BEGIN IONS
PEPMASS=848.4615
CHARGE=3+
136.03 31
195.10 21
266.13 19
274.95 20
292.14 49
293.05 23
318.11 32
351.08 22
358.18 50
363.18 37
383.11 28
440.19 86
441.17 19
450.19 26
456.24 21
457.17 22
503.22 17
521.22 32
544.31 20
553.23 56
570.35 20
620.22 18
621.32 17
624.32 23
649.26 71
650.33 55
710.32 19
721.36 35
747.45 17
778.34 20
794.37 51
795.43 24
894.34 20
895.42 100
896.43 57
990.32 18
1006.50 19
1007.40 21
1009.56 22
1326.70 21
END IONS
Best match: YQASAQPFLVLGM(+15.99)LITGLALGHAGV (confidence 99%)
Modified residues: oxidation on M13
Theoretical neutral mass: 2542.3618 Da
Mass error: +0.4 ppm
Cleavages seen: 12 of 24
From protein: Chlorophyll synthase (Tery_0876, Q117P5)
Location: 302-326
Precursor neutral mass: 2542.363 Da
Residues the ladder does not order: Y1-Q2, P7-L9, V10-I15, G17-L18, H22-V25
Identified fragments: 383.11 = y(4); 440.19 = y(5); 553.23 = y(6); 624.32 = y(7); 794.37 = y(9); 895.42 = y(10); 292.14 = b(2); 363.18 = b(3); 450.19 = b(4); 521.22 = b(5); 649.26 = b(6); 1006.50 = b(9); 503.22 = b(5)-H2O; 136.03 = Y immonium; 441.17 = y(5) 13C; 795.43 = y(9) 13C; 896.43 = y(10) 13C

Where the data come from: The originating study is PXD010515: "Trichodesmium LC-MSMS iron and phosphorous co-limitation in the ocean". Organism of origin: Trichodesmium erythraeum IMS101. Conditions of this sample: strain: IMS101. Digested with trypsin. MS/MS acquired on Orbitrap Fusion. Fragment m/z values are accurate only to about 0.5.